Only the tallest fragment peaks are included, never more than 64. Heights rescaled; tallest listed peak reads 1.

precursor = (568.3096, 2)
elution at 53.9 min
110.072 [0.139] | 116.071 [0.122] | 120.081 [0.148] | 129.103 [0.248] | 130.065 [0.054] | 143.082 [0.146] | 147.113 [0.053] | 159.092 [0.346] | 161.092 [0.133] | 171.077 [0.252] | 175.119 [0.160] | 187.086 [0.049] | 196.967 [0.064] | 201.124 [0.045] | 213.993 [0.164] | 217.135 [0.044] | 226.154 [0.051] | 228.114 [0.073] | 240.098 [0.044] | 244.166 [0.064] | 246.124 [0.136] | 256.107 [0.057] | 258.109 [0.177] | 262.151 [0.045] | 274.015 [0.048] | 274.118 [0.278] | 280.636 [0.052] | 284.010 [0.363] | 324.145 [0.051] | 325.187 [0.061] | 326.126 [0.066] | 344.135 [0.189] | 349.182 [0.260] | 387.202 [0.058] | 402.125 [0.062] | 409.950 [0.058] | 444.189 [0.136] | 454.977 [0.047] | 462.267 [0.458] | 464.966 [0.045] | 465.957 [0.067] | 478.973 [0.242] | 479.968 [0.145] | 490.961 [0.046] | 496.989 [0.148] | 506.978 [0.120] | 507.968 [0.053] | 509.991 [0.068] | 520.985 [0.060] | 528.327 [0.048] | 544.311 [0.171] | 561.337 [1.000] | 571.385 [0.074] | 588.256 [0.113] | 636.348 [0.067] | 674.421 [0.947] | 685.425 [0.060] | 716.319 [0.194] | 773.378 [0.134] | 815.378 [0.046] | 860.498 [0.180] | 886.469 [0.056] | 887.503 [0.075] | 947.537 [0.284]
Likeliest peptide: STSWIVLSSR 0.99
Mods: none | Calculated monoisotopic mass: 1134.6033 Da | Precursor mass error: +1.2 ppm | Share of listed intensity explained: 54% | Protein's organism: Homo sapiens | Precursor neutral mass: 1134.605 Da | Order taken from the database: S1-T2
Fragment matches: 159.092 is immonium W | 161.092 is a2 | 171.077 is b2-H2O | 175.119 is y1 | 201.124 is LS internal | 246.124 is SW-CO internal | 256.107 is SW-H2O internal | 258.109 is b3-H2O | 262.151 is y2 | 274.118 is SW internal | 349.182 is y3 | 387.202 is SWI internal | 444.189 is b4-H2O | 462.267 is y4 | 544.311 is y5-NH3 | 561.337 is y5 | 674.421 is y6 | 860.498 is y7 | 947.537 is y8

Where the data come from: Sample: Homo sapiens. Acquired with HCD fragmentation.